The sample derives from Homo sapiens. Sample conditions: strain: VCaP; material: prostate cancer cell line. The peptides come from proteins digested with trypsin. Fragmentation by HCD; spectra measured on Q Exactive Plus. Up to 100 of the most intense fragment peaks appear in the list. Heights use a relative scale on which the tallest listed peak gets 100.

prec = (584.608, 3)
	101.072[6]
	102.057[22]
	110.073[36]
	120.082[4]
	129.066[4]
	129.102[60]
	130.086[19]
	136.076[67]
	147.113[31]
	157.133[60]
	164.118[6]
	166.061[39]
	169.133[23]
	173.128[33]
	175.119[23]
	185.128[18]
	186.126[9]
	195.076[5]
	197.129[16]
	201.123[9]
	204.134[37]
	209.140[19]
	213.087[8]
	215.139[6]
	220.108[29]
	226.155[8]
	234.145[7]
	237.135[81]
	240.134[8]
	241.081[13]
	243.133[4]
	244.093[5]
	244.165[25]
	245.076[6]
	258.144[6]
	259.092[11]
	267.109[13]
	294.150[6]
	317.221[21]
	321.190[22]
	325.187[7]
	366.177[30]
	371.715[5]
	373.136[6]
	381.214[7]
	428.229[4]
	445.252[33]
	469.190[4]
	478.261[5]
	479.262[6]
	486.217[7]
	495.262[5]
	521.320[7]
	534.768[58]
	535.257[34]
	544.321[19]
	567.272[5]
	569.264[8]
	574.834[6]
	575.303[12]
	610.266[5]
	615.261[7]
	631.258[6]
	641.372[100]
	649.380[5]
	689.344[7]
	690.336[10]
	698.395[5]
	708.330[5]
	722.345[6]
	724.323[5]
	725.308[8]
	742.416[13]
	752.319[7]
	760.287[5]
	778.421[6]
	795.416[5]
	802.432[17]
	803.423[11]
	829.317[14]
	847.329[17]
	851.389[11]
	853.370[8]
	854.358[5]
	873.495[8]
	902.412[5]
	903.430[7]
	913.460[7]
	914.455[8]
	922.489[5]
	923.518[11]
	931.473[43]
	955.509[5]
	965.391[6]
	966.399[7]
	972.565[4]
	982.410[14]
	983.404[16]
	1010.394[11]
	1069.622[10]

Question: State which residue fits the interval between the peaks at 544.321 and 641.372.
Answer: Measured gap 97.051 versus residue mass 97.053: a match to proline (P).

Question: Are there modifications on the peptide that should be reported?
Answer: No.

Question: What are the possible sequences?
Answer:
- KEEEDESYTPVQAAR, 0.99

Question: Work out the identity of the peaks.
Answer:
* 175.119 = y1
* 445.252 = y4
* 544.321 = y5
* 641.372 = y6
* 321.190 = y6 2+
* 742.416 = y7
* 371.715 = y7 2+
* 258.144 = b2
* 631.258 = b5
* 847.329 = b7
* 1010.394 = b8
* 428.229 = y4-NH3
* 240.134 = b2-H2O
* 829.317 = b7-H2O
* 325.187 = int PVQ
* 136.076 = immonium Y

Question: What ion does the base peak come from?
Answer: m/z 641.372 represents y6, namely the last 6 residues (PVQAAR), charge 1+.

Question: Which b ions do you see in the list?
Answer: b2, b5, b7 and b8.